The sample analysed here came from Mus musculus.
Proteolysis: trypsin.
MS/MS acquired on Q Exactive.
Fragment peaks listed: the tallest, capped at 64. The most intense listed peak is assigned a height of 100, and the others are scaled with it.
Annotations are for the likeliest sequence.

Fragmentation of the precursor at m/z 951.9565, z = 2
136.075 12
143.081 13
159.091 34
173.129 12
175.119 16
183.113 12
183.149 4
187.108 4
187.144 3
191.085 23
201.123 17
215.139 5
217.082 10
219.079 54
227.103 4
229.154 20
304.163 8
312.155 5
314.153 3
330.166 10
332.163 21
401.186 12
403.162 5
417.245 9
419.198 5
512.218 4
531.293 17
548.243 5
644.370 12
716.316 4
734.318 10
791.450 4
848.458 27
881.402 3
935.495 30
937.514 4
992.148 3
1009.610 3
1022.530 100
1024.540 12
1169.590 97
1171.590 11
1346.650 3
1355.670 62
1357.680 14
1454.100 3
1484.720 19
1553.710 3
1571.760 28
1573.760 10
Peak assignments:
175.119 y1
304.163 y2
417.245 y3
531.293 y4
644.370 y5
791.450 y6
848.458 y7
935.495 y8
1022.530 y9
1169.590 y10
1355.670 y11
1484.720 y12
1571.760 y13
219.079 b2
332.163 b3
419.198 b4
548.243 b5
734.318 b6
881.402 b7
1553.710 y13-H2O
314.153 b3-H2O
401.186 b4-H2O
716.316 b6-H2O
191.085 a2
173.129 int LS-CO
183.113 int LS-H2O
201.123 int LS
217.082 int SE
312.155 int LSE-H2O
330.166 int LSE
403.162 int SEW
159.091 Imm-W
First choice: SMLSEWFSSGFLNLER 99%
Calculated monoisotopic mass: 1901.8982 Da | Precursor mass error: +0.1 ppm | Explained intensity: 84% | Bond coverage: 14 of 15 | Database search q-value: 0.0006 | Source protein: Malonyl-CoA decarboxylase, mitochondrial (Mlycd, Q99J39)